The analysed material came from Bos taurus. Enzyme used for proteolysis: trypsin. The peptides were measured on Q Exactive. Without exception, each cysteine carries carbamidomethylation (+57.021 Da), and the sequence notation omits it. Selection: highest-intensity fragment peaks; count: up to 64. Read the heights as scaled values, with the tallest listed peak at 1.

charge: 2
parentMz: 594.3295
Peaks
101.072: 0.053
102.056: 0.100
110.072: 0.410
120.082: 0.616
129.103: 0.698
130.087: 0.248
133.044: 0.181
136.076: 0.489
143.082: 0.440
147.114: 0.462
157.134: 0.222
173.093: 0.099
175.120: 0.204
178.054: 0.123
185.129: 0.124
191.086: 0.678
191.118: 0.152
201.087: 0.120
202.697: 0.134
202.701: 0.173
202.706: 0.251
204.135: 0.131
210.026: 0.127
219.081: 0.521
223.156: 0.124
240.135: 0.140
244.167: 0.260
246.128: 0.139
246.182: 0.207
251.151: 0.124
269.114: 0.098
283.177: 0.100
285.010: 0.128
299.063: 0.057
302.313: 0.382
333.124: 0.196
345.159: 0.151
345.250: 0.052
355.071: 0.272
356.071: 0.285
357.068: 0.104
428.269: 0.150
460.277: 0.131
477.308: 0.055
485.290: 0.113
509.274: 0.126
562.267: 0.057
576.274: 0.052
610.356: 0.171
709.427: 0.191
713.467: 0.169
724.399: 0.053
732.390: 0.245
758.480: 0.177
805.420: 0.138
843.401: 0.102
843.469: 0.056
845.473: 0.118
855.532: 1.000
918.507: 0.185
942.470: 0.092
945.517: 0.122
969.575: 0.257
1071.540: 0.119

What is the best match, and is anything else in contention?
SMNPGKLDVVK (high)

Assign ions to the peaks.
129.103 y1-H2O+, 130.087 y1-NH3+, 147.114 y1+, 191.086 a2+, 219.081 b2+, 246.182 y2+, 283.177 internal PGK, 333.124 b3+, 345.250 y3+, 428.269 y8++, 460.277 y4+, 485.290 y9++, 610.356 internal PGKLDV, 758.480 y7+, 843.401 b8+, 855.532 y8+, 942.470 b9+, 969.575 y9+